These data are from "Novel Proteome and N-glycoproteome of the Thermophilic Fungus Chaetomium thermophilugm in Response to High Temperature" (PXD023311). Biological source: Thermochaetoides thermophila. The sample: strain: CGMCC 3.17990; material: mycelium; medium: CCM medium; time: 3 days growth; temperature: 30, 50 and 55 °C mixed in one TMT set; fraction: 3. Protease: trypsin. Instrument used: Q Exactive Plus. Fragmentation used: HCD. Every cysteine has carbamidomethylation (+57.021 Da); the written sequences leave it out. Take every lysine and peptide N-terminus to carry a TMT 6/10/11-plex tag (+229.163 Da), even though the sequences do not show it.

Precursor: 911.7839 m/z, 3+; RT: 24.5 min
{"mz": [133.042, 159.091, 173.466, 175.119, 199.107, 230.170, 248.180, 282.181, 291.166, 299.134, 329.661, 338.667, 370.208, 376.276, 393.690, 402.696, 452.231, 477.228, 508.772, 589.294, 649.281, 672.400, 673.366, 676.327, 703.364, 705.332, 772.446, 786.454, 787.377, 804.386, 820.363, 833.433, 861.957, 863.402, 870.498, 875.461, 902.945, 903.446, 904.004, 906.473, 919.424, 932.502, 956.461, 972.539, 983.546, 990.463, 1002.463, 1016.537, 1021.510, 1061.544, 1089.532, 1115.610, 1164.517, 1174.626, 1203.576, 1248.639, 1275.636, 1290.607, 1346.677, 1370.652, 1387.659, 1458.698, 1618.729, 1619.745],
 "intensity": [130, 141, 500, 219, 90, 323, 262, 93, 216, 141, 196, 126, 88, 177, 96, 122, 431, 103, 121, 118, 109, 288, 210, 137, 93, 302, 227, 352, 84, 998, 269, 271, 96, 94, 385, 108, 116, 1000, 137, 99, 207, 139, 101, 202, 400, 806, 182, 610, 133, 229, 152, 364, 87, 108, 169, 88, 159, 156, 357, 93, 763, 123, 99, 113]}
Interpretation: MNNSQVLVCAPSNVAVDQLCER (confidence 99%)
Mods: only the fixed ones | Monoisotopic mass: 2732.3247 Da | Taxon: Chaetomium thermophilum | Precursor neutral mass: 2732.330 Da
Fragment assignments: y1 = 175.119 | y5 = 705.332 | y6 = 820.363 | y7 = 919.424 | y8 = 990.463 | y9 = 1089.532 | y10 = 1203.576 | y11 = 1290.607 | y12 = 1387.659 | y13 = 1458.698 | y14 = 1618.729 | b3 = 589.294 | b4 = 676.327 | b5 = 804.386 | b6 = 903.446 | b7 = 1016.537 | b8 = 1115.610 | b9 = 1275.636 | b10 = 1346.677 | a6 = 875.461 | internal PSN = 299.134 | immonium C(cam) = 133.042 | intact tag = 230.170 | y14 iso1 = 1619.745